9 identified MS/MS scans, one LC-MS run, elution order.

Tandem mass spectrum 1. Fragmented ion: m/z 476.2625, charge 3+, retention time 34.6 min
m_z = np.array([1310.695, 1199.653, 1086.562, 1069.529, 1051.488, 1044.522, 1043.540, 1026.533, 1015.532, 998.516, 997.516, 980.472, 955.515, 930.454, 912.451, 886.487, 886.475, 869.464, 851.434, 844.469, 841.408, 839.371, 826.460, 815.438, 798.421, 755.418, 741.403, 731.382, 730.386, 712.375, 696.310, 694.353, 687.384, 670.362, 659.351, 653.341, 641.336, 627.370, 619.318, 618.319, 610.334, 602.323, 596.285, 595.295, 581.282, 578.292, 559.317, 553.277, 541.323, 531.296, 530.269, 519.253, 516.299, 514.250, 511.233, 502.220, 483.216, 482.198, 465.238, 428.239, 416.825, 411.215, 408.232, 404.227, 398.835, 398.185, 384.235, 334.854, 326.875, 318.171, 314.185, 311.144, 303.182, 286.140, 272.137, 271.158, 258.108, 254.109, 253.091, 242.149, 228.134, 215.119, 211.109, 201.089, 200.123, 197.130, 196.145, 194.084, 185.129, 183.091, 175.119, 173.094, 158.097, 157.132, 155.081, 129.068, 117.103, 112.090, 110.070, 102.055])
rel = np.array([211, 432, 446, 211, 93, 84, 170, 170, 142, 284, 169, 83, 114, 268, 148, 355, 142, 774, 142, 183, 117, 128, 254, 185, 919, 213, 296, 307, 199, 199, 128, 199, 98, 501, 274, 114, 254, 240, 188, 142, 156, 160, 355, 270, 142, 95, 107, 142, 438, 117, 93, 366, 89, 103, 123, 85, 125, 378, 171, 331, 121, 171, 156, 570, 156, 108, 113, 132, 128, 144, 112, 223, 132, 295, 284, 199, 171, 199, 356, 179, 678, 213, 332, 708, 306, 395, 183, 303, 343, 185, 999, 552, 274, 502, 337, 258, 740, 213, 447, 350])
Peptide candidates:
1. VQLAEAGAELNRR (99%)
Modified residues: none
Molecular formula: C59H103N21O20
Theoretical neutral mass: 1425.7688 Da
Intensity explained: 35%
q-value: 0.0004
Measured neutral mass: 1425.766 Da
Order not fixed by the main ion series: V1-Q2, G7-A8, E9-R12
Peak identities: imm E (102.06), y1 (175.12), b2-NH3 (211.11), b2 (228.13), EAG internal (258.11), LNR internal (384.24), y7 2+ (408.23), y3-NH3 (428.24), y4-NH3 (541.32), b12-NH3 2+ (618.32), y5-NH3 (670.36), y5 (687.38), y6-NH3 (741.40), y7-NH3 (798.42), y7 (815.44), b9-H2O (851.43), y8-NH3 (869.46), y8 (886.49), y9-H2O (997.52), y9-NH3 (998.52), y9 (1015.53), y10-NH3 (1069.53), y10 (1086.56), y11 (1199.65), y12-NH3 (1310.70)
Probably mixed in: TQHDIVIVDTAGR [z=3] - y4 (404.23), b4 (482.20), y5 (519.25), b6 (694.35)

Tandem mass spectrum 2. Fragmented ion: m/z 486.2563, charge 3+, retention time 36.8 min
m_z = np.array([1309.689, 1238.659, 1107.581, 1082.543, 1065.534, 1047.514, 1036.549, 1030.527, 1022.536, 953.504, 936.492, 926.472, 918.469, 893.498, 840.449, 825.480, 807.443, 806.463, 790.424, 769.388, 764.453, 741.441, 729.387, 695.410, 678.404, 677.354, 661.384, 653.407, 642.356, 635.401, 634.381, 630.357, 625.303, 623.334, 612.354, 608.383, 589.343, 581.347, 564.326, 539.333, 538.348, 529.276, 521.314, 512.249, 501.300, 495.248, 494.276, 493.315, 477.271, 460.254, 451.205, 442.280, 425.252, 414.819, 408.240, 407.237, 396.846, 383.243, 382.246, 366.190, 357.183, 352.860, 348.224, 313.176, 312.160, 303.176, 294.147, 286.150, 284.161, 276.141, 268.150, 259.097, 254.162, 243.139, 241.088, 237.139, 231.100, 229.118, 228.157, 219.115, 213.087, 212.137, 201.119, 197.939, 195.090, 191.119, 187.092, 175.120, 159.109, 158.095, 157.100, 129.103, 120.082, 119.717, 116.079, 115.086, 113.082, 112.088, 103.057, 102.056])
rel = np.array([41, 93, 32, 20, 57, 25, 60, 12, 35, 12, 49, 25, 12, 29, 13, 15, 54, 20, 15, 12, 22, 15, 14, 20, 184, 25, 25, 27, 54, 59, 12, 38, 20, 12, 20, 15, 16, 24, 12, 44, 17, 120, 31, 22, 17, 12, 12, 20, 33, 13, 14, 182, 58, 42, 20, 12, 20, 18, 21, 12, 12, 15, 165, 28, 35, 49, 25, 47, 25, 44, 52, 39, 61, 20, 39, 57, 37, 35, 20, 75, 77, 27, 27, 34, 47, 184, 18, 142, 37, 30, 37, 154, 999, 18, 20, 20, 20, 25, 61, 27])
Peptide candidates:
1. FAGVEEEPRPGLR (99%)
Modified residues: none
Molecular formula: C64H101N19O20
Theoretical neutral mass: 1455.7470 Da
Intensity explained: 60%
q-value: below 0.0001
Measured neutral mass: 1455.747 Da
Order not fixed by the main ion series: P8-R9, P10-L12
Peak identities: imm E (102.06), imm R-NH3 (112.09), imm F (120.08), GV-CO internal (129.10), GV internal (157.10), y1-NH3 (158.10), y1 (175.12), a2 (191.12), b2 (219.12), VE internal (229.12), EE-CO internal (231.10), PR internal (254.16), EE internal (259.10), b3 (276.14), y6 2+ (348.22), PRPG internal (408.24), y4-NH3 (425.25), y4 (442.28), y8 2+ (477.27), EEPR internal (512.25), y5-NH3 (581.35), y6-NH3 (678.40), y7-H2O (806.46), y7-NH3 (807.44), y8-NH3 (936.49), y8 (953.50), y9-NH3 (1065.53), y9 (1082.54), y11 (1238.66), y12 (1309.69)

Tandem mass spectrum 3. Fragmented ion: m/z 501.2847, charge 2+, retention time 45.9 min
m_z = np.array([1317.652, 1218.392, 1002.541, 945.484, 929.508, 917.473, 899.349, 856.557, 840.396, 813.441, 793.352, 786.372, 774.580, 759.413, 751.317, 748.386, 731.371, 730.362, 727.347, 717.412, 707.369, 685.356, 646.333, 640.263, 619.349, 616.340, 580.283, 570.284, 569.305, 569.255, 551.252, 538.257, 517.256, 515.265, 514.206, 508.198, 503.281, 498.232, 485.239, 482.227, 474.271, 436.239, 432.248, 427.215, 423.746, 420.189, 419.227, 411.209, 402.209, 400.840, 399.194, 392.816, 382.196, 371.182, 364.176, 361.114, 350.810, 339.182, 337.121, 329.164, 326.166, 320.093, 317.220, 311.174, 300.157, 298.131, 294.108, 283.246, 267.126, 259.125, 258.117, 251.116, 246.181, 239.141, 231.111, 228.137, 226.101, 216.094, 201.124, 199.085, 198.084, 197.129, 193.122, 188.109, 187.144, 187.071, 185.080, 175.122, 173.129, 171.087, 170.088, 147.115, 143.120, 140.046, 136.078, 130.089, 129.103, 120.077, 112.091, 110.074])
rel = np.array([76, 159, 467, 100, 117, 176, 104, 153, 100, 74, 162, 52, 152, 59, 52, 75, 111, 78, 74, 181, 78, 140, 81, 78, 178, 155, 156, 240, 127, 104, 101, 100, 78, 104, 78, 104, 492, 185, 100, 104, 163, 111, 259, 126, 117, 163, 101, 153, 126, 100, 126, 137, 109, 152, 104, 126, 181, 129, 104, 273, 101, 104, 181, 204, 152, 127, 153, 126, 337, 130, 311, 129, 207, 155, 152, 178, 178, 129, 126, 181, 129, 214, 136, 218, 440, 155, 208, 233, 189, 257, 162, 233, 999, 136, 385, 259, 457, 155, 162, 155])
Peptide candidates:
1. GLNTLADAVK (99%)
Modified residues: none
Molecular formula: C43H76N12O15
Theoretical neutral mass: 1000.5553 Da
Intensity explained: 19%
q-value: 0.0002
Measured neutral mass: 1000.555 Da
Order not fixed by the main ion series: G1-N3, T4-L5
Peak identities: y1-H2O (129.10), a2 (143.12), y1 (147.12), y2 (246.18), y3 (317.22), y4 (432.25), y5 (503.28), b7 (685.36), y7 (717.41), y8-H2O (813.44)

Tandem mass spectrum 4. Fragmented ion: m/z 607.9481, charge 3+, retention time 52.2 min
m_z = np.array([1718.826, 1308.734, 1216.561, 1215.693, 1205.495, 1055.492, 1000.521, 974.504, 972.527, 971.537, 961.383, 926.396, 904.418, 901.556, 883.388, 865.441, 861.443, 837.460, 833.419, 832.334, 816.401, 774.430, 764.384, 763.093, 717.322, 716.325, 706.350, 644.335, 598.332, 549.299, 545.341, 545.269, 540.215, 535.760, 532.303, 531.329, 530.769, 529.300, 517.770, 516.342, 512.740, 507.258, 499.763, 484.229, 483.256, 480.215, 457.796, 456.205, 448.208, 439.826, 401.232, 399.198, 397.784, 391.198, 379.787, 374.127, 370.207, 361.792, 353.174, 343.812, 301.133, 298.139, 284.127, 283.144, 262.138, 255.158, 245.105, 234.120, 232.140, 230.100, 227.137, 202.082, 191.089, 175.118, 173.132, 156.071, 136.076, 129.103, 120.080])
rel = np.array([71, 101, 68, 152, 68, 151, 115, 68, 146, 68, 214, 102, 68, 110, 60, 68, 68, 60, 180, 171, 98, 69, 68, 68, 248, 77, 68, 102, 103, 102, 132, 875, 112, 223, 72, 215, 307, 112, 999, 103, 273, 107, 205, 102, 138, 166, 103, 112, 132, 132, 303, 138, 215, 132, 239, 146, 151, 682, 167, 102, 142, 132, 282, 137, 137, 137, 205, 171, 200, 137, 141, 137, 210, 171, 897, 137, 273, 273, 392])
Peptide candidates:
1. SIVNSVNFEDGDGPESR (90%)
Modified residues: none
Molecular formula: C75H116N22O31
Theoretical neutral mass: 1820.8177 Da
Intensity explained: 17%
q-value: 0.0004
Measured neutral mass: 1820.822 Da
Order not fixed by the main ion series: S1-F8, G11-D12, G13-P14, E15-S16
Peak identities: imm F (120.08), y1 (175.12), y3 (391.20), b5-H2O (483.26), y5 (545.27), y7 (717.32), y8 (832.33), b8 (861.44), y9 (961.38)

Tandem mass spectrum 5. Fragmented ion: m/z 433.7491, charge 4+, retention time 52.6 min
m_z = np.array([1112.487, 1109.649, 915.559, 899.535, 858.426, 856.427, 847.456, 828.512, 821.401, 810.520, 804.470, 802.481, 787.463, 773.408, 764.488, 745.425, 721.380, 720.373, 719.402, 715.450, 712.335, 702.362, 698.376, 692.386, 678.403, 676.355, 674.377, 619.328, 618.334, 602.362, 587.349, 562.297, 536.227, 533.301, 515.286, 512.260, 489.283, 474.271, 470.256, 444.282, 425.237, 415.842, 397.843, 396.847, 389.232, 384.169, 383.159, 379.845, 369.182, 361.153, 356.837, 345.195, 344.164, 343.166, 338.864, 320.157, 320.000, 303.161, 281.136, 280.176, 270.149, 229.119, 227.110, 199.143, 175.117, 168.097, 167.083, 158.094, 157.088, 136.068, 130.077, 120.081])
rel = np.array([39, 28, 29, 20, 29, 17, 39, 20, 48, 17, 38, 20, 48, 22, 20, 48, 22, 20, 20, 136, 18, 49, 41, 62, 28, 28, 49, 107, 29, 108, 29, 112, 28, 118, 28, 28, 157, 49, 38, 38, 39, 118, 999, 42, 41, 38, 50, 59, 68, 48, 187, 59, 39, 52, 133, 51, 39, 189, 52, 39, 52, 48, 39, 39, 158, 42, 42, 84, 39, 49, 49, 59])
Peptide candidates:
1. YRLEGTPSIILADRK (99%)
Modified residues: none
Molecular formula: C77H130N22O23
Theoretical neutral mass: 1730.9679 Da
Intensity explained: 15%
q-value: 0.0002
Measured neutral mass: 1730.967 Da
Order not fixed by the main ion series: Y1-E4, S8-I9, A12-K15
Peak identities: y4 (489.28), b4 (562.30), y5 (602.36), b5 (619.33), b6-H2O (702.36), y6 (715.45), b6 (720.37), y7-H2O (810.52), y8 (915.56)

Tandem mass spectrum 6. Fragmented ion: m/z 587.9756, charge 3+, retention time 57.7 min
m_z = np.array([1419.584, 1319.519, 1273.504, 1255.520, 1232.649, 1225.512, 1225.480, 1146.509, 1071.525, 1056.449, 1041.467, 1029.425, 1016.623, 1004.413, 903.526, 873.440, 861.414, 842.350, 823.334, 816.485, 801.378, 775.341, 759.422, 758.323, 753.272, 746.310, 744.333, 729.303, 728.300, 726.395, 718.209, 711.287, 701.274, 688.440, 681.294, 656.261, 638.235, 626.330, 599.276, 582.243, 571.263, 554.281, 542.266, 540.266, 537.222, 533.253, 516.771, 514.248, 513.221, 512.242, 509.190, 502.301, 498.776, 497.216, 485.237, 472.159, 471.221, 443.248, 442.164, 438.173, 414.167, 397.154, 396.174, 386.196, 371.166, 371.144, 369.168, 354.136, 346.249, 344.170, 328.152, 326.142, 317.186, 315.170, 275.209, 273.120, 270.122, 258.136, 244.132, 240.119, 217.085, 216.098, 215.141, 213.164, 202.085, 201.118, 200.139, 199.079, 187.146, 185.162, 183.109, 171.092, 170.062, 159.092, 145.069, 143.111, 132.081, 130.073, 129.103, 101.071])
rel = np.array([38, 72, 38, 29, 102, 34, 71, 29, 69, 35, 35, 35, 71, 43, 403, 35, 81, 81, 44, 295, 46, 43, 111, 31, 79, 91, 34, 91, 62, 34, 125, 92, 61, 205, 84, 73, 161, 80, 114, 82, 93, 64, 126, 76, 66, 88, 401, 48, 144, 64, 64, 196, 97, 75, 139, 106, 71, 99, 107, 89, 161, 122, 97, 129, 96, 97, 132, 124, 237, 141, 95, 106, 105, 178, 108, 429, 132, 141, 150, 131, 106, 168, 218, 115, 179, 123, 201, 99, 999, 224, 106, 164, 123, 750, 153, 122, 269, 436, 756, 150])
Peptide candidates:
1. WSNAASELSGAVSGVAKK (90%)
Modified residues: none
Molecular formula: C76H124N22O26
Theoretical neutral mass: 1760.9057 Da
Intensity explained: 22%
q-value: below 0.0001
Measured neutral mass: 1760.905 Da
Order not fixed by the main ion series: W1-E7, G10-A11, V12-V15
Peak identities: y1-H2O (129.10), imm W (159.09), y2 (275.21), y3 (346.25), b4-NH3 (442.16), y7 (688.44), b7-H2O (728.30), b7 (746.31), y9 (816.49), y10 (903.53), y11 (1016.62)

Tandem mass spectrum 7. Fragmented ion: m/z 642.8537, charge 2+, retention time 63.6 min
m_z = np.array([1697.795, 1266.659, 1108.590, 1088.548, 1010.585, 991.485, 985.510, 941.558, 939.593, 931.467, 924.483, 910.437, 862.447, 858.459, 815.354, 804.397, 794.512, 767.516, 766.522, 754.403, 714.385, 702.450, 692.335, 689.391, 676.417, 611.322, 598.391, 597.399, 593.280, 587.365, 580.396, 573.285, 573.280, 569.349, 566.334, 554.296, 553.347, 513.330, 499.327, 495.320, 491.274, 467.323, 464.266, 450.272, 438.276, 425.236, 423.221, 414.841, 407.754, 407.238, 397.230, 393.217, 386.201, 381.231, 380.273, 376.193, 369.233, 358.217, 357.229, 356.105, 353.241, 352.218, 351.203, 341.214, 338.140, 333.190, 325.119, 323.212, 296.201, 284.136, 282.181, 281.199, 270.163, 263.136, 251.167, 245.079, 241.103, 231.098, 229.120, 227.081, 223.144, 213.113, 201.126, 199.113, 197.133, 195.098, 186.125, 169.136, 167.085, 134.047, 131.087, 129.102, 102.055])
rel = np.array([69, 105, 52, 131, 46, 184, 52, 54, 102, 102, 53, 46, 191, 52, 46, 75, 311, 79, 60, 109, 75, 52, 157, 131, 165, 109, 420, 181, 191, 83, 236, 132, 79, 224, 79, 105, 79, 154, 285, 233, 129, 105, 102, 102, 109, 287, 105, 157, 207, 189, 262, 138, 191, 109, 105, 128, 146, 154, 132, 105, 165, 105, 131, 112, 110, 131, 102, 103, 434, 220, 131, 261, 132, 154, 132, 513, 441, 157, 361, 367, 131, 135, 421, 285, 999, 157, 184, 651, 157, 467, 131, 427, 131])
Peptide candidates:
1. GKISLVPVVEED (90%)
Modified residues: none
Molecular formula: C57H97N13O20
Theoretical neutral mass: 1283.6973 Da
Intensity explained: 18%
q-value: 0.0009
Measured neutral mass: 1283.693 Da
Order not fixed by the main ion series: G1-K2, I3-L5, P7-V8, V9-E11
Peak identities: imm E (102.06), y1 (134.05), b2 (186.13), y2-H2O (245.08), b3-H2O (281.20), b3-NH3 (282.18), b5 (499.33), b6-H2O (580.40), b6 (598.39), a8 (766.52), b8 (794.51)

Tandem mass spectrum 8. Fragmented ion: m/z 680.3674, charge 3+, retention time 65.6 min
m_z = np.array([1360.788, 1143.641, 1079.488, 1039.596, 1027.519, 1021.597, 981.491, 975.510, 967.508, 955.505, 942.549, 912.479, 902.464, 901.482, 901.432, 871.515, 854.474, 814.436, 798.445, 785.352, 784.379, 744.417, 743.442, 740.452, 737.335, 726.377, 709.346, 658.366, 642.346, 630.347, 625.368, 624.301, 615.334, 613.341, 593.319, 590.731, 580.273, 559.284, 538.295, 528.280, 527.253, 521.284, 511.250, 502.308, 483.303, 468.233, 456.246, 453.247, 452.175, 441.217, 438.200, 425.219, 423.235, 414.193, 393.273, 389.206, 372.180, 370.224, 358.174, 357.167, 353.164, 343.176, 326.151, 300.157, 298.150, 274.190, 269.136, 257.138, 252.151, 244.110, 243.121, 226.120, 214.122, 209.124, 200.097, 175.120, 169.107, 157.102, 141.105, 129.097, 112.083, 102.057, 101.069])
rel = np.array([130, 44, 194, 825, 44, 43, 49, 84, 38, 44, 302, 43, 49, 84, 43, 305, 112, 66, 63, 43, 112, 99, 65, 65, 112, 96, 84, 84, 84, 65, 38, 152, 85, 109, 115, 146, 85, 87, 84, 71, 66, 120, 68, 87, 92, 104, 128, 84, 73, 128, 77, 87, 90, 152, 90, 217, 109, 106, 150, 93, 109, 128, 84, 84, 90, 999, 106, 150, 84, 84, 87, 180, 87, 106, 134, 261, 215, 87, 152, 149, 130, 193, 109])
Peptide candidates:
1. MKEVAVNEVPAGAQLIDVR (99%)
Modified residues: none
Molecular formula: C88H151N25O28S
Theoretical neutral mass: 2038.0881 Da
Intensity explained: 37%
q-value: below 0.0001
Measured neutral mass: 2038.080 Da
Order not fixed by the main ion series: M1-A5, N7-E8, G12-A13, Q14-L15, I16-D17
Peak identities: imm E (102.06), y1 (175.12), PAG internal (226.12), b2-NH3 (243.12), y2 (274.19), EVA internal (300.16), PAGAQ internal (425.22), y4 (502.31), b5 (559.28), b6 (658.37), y6 (743.44), y8-NH3 (854.47), y8 (871.52), b8 (901.43), y9 (942.55), y10-H2O (1021.60), y10 (1039.60)

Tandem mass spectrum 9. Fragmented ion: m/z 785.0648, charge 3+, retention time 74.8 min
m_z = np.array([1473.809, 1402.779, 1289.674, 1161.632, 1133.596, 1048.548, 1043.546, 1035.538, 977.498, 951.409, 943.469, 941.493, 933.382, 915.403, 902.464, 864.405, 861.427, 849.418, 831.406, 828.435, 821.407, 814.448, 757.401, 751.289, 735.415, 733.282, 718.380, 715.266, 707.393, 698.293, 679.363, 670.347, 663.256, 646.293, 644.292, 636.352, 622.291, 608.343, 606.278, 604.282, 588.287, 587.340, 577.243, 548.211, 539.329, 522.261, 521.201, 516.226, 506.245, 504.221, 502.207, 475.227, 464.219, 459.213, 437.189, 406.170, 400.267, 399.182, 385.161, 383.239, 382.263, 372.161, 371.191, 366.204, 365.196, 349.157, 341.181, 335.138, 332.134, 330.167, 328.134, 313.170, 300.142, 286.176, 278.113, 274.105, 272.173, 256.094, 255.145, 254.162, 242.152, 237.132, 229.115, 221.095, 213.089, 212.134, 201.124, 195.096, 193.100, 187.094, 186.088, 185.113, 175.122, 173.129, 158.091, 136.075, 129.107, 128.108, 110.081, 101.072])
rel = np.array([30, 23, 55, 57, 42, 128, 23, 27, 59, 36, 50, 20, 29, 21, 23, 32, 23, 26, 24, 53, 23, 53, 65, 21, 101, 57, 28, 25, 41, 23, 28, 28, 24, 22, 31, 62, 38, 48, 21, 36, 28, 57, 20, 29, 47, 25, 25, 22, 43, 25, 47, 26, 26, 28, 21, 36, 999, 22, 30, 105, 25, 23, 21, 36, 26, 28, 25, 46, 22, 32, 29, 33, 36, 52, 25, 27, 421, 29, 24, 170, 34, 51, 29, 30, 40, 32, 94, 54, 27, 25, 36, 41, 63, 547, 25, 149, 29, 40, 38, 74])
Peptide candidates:
1. TVETDGYNAIQIAYGEIDPRK (90%)
Modified residues: none
Molecular formula: C103H161N27O36
Theoretical neutral mass: 2352.1598 Da
Intensity explained: 50%
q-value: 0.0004
Measured neutral mass: 2352.173 Da
Order not fixed by the main ion series: T1-V2, T4-N8, G15-D18, P19-K21
Peak identities: imm Q (101.07), imm Y (136.08), a2 (173.13), NA internal (186.09), b2 (201.12), DP internal (213.09), GY internal (221.10), IQ internal (242.15), PR internal (254.16), TDG-H2O internal (256.09), TDG internal (274.11), YN internal (278.11), b3 (330.17), GYN internal (335.14), y3-NH3 (383.24), y3 (400.27), y7 (814.45), b9 (951.41), y8 (977.50), y9 (1048.55), y10 (1161.63), y11 (1289.67), y12 (1402.78), y13 (1473.81)
Probably mixed in: GITNLHVPSDVIVDASM[Oxidation]PAMIR [z=3] - y5 (587.34), b6 (636.35), b7 (735.42), y7 (821.41), b11 (1133.60)

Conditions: Sampled organism(s): Corynebacterium glutamicum ATCC 13032. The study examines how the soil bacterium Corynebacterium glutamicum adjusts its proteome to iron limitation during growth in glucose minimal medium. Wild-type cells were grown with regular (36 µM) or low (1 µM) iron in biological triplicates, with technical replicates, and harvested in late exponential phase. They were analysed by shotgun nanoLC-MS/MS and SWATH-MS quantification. Cells disrupted by bead beating; soluble proteins digested in solution with trypsin; ultrafiltered through a 10 kDa filter; nanoLC-MS/MS shotgun (DDA) and SWATH-MS on a TripleTOF 6600. Conditions of this sample: strain: ATCC 13032; genotype: wild type; material: cells; medium: glucose minimal medium; time: late exponential phase; treatment: regular iron; dose: 36 µM iron. The peptides come from proteins digested with trypsin. Run on TripleTOF 6600.